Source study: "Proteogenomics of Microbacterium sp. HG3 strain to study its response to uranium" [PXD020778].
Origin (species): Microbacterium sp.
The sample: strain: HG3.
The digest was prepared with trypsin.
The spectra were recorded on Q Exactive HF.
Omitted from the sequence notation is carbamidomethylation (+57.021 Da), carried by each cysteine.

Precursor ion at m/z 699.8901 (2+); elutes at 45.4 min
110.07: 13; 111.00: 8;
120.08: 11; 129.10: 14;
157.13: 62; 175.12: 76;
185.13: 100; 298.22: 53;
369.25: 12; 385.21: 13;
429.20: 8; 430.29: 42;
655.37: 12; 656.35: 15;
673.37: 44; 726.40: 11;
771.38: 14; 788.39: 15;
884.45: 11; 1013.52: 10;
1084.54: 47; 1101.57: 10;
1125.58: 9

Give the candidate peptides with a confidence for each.
ALIAELDAGDRVR - firm

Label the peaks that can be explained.
a2 (157.13), y1 (175.12), b2 (185.13), b3 (298.22), b4 (369.25), int AELD (429.20), y3 (430.29), y6-H2O (655.37), y6-NH3 (656.35), y6 (673.37), b7 (726.40), y7-NH3 (771.38), y7 (788.39), y8-NH3 (884.45), y9-NH3 (1013.52), y10-NH3 (1084.54), y10 (1101.57), b11 (1125.58)

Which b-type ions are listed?
b2, b3, b4, b7 and b11.